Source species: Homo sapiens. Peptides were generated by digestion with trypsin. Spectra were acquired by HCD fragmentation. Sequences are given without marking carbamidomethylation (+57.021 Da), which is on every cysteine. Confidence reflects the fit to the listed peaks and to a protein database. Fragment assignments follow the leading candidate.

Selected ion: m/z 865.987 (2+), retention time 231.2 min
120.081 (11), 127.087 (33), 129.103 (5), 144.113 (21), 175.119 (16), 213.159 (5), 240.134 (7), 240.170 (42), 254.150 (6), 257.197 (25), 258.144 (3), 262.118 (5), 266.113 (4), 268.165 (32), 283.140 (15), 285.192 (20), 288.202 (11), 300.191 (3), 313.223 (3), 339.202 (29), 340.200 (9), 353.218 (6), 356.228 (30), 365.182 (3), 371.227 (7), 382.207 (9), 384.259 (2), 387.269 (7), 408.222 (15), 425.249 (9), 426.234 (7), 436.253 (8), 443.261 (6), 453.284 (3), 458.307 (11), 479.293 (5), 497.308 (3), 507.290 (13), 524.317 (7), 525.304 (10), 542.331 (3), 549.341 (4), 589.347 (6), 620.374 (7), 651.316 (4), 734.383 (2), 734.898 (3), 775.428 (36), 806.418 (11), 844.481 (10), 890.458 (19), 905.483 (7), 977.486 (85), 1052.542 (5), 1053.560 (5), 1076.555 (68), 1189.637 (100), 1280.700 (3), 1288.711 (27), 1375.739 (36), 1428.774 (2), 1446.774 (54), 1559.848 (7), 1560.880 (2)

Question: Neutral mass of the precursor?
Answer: Computed: 1729.959 Da. Method: (m/z − 1.00728) × 2.

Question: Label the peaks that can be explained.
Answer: y1 +R at 175.12 | y2 +I at 288.20 | y3 +V at 387.27 | y4 +A at 458.31 | y5 +M at 589.35 | y6 +W at 775.43 | y7 +D at 890.46 | y8 +S at 977.49 | y9 +V at 1076.56 | y10 +L at 1189.64 | y11 +V at 1288.71 | y12 +S at 1375.74 | y13 +A at 1446.77 | y14 +L at 1559.85 | b2 +[Carbamyl]-KL at 285.19 | b3 +A at 356.23 | b4 +S at 443.26 | b5 +V at 542.33 | y13-H2O at 1428.77 | b2-NH3 at 268.17 | b3-NH3 at 339.20 | b4-H2O at 425.25 | b4-NH3 at 426.23 | b5-H2O at 524.32 | b5-NH3 at 525.30 | a1 at 144.11 | a2 at 257.20 | internal-VL at 213.16 | internal-ASV-H2O at 240.13 | internal-ASV at 258.14 | internal-SVL at 300.19 | internal-LASV at 371.23

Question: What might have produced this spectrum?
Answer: [Carbamyl]-KLASVLVSDWMAVIR, 0.99

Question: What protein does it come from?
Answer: Serine/threonine-protein phosphatase 1 regulatory subunit 10 (PPP1R10, Q96QC0), residues 131 to 145.

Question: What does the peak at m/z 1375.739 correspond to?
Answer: Peak m/z 1375.739 -> y12: the last 12 residues (SVLVSDWMAVIR), charge 1+.

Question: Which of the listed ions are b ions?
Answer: b2, b3, b4 and b5.

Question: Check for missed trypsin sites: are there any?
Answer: Missed cleavages: 1; C-terminal to K1.